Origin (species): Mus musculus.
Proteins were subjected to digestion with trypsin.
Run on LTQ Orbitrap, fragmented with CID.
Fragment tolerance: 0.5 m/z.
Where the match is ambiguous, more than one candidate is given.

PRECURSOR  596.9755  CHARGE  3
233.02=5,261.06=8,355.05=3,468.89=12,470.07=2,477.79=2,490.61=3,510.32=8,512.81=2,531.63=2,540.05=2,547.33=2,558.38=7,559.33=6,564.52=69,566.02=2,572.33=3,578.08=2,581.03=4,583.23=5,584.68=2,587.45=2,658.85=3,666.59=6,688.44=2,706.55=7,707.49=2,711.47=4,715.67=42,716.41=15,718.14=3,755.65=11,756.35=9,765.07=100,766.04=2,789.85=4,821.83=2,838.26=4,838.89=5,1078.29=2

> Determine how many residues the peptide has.
Its length is 15 residues.

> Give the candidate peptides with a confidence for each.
{"LFVIRGS[Phospho]PQQIDHAK": "99%"}

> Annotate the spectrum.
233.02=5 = a2+,261.06=8 = b2+,355.05=3 = y3+,468.89=12 = y8++,470.07=2 = n/a,477.79=2 = n/a,490.61=3 = b9-H3PO4++,510.32=8 = y13+++,512.81=2 = n/a,531.63=2 = n/a,540.05=2 = n/a,547.33=2 = n/a,558.38=7 = n/a,559.33=6 = n/a,564.52=69 = parent-H3PO4+++,566.02=2 = n/a,572.33=3 = n/a,578.08=2 = n/a,581.03=4 = n/a,583.23=5 = y5+,584.68=2 = n/a,587.45=2 = n/a,658.85=3 = y11++,666.59=6 = y12-H3PO4++,688.44=2 = n/a,706.55=7 = n/a,707.49=2 = n/a,711.47=4 = y6+,715.67=42 = y12++,716.41=15 = n/a,718.14=3 = n/a,755.65=11 = y13-H2O++ or b7-H3PO4+,756.35=9 = n/a,765.07=100 = y13++,766.04=2 = n/a,789.85=4 = n/a,821.83=2 = n/a,838.26=4 = y14++,838.89=5 = n/a,1078.29=2 = n/a

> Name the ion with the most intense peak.
m/z 765.07 is assigned as y13++, that is, the last 13 residues (VIRGSPQQIDHAK), charge 2+.